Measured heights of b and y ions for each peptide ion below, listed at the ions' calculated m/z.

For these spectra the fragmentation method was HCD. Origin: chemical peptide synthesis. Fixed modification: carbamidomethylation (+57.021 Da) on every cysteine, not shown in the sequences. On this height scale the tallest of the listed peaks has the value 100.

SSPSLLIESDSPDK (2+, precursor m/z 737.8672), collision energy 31
[147.11, 7](y(1)) [175.07, 10](b(2)) [262.14, 2](y(2)) [359.16, 3](b(4)) [359.19, 21](y(3))
[446.22, 28](y(4)) [472.24, 8](b(5)) [561.25, 8](y(5)) [585.32, 8](b(6)) [648.28, 28](y(6))
[650.84, 94](y(12)(2+)) [694.35, 3](y(13)(2+)) [698.41, 2](b(7)) [777.33, 70](y(7)) [890.41, 100](y(8))
[1003.49, 80](y(9)) [1116.58, 30](y(10)) [1203.61, 29](y(11)) [1213.59, 5](b(12)) [1300.66, 20](y(12))

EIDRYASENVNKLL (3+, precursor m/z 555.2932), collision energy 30
[132.10, 98](y(1)) [187.14, 6](y(3)(2+)) [245.19, 26](y(2)) [293.70, 9](y(5)(2+)) [350.72, 3](y(6)(2+))
[373.28, 41](y(3)) [374.68, 3](b(6)(2+)) [418.20, 3](b(7)(2+)) [482.72, 3](b(8)(2+)) [487.32, 100](y(4))
[514.26, 9](b(4)) [539.74, 9](b(9)(2+)) [586.39, 41](y(5)) [589.28, 12](b(10)(2+)) [653.86, 5](y(11)(2+))
[677.33, 12](b(5)) [700.44, 64](y(6)) [710.35, 2](b(12)(2+)) [711.37, 41](y(12)(2+)) [748.36, 41](b(6))
[766.89, 30](b(13)(2+)) [829.48, 11](y(7)) [835.39, 32](b(7)) [916.51, 14](y(8)) [964.44, 35](b(8))
[1078.48, 27](b(9)) [1177.55, 14](b(10)) [1291.59, 9](b(11))

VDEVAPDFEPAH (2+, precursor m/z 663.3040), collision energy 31
[156.08, 45](y(1)) [215.10, 10](b(2)) [227.11, 5](y(2)) [324.17, 93](y(3)) [344.15, 12](b(3))
[406.68, 18](y(7)(2+)) [442.20, 3](y(8)(2+)) [443.21, 11](b(4)) [453.21, 6](y(4)) [514.25, 6](b(5))
[600.28, 15](y(5)) [715.30, 6](y(6)) [812.36, 100](y(7)) [883.39, 19](y(8)) [1226.53, 2](y(11))

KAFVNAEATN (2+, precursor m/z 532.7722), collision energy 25
[133.06, 100](y(1)) [200.14, 3](b(2)) [234.11, 51](y(2)) [305.15, 9](y(3)) [347.21, 5](b(3))
[380.70, 7](b(7)(2+)) [416.22, 7](b(8)(2+)) [434.19, 3](y(4)) [446.28, 15](b(4)) [466.75, 10](b(9)(2+))
[505.23, 2](y(5)) [560.32, 4](b(5)) [619.27, 4](y(6)) [631.36, 9](b(6)) [718.34, 1](y(7))
[760.40, 26](b(7)) [831.44, 50](b(8)) [932.48, 55](b(9))

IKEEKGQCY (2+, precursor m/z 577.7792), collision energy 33
[182.08, 5](y(1)) [242.19, 12](b(2)) [342.11, 30](y(2)) [371.23, 7](b(3)) [521.24, 73](y(8)(2+))
[655.29, 18](y(5)) [685.39, 5](b(6)) [784.33, 23](y(6)) [813.45, 9](b(7)) [913.37, 100](y(7))
[1041.47, 26](y(8))

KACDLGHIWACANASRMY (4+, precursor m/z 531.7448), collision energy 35
[182.08, 100](y(1)) [200.14, 9](b(2)) [313.12, 5](y(2)) [314.15, 2](y(5)(2+)) [360.17, 1](b(3))
[391.68, 45](b(7)(2+)) [448.23, 31](b(8)(2+)) [469.22, 21](y(3)) [475.20, 9](b(4)) [523.57, 2](b(14)(3+))
[541.27, 39](b(9)(2+)) [556.25, 55](y(4)) [576.78, 90](b(10)(2+)) [588.28, 1](b(5)) [604.62, 2](b(16)(3+))
[627.29, 51](y(5)) [645.30, 5](b(6)) [656.80, 26](b(11)(2+)) [741.33, 26](y(6)) [749.34, 4](b(13)(2+))
[782.36, 13](b(7)) [812.37, 5](y(7)) [825.39, 2](y(14)(2+)) [895.45, 13](b(8)) [1081.52, 2](b(9))

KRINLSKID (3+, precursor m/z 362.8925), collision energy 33
[134.04, 100](y(1)) [247.13, 29](y(2)) [285.20, 29](b(2)) [375.22, 36](y(3)) [398.29, 36](b(3))
[420.77, 14](b(7)(2+)) [462.26, 71](y(4)) [479.79, 14](y(8)(2+)) [512.33, 36](b(4)) [625.41, 7](b(5))
[712.45, 71](b(6)) [840.54, 14](b(7))

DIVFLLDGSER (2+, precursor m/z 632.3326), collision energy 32
[175.12, 11](y(1)) [229.12, 100](b(2)) [304.16, 2](y(2)) [328.19, 62](b(3)) [391.19, 3](y(3))
[448.22, 62](y(4)) [475.26, 18](b(4)) [563.24, 43](y(5)) [588.34, 4](b(5)) [676.33, 66](y(6))
[789.41, 53](y(7)) [936.48, 70](y(8)) [1035.55, 23](y(9))

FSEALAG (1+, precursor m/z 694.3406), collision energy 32
[147.08, 13](y(2)) [235.11, 56](b(2)) [364.15, 58](b(3)) [435.19, 100](b(4)) [548.27, 17](b(5))

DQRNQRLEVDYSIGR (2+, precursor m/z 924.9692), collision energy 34
[175.12, 20](y(1)) [232.14, 6](y(2)) [244.09, 3](b(2)) [345.22, 3](y(3)) [400.19, 5](b(3))
[432.26, 5](y(4)) [514.24, 3](b(4)) [520.77, 2](b(8)(2+)) [570.30, 11](b(9)(2+)) [595.32, 100](y(5))
[627.81, 20](b(10)(2+)) [642.30, 2](b(5)) [710.35, 4](y(6)) [725.38, 3](y(12)(2+)) [752.86, 2](b(12)(2+))
[798.40, 1](b(6)) [803.43, 3](y(13)(2+)) [809.42, 9](y(7)) [867.46, 79](y(14)(2+)) [938.46, 3](y(8))
[1040.52, 2](b(8)) [1051.54, 4](y(9)) [1139.59, 4](b(9)) [1254.62, 9](b(10))

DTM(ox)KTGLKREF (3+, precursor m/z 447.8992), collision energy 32
[166.09, 16](y(1)) [217.08, 33](b(2)) [290.17, 11](y(4)(2+)) [346.71, 11](y(5)(2+)) [364.12, 2](b(3))
[375.22, 21](y(6)(2+)) [425.74, 57](y(7)(2+)) [451.23, 39](y(3)) [489.79, 100](y(8)(2+)) [524.28, 2](b(9)(2+))
[563.31, 98](y(9)(2+)) [579.32, 64](y(4)) [588.81, 5](b(10)(2+)) [613.83, 26](y(10)(2+)) [650.28, 5](b(6))
[692.41, 10](y(5)) [749.43, 41](y(6)) [850.48, 49](y(7)) [978.57, 5](y(8))

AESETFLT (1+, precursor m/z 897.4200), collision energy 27
[201.09, 100](b(2)) [288.12, 32](b(3)) [417.16, 29](b(4)) [518.21, 79](b(5)) [665.28, 76](b(6))
[778.36, 48](b(7))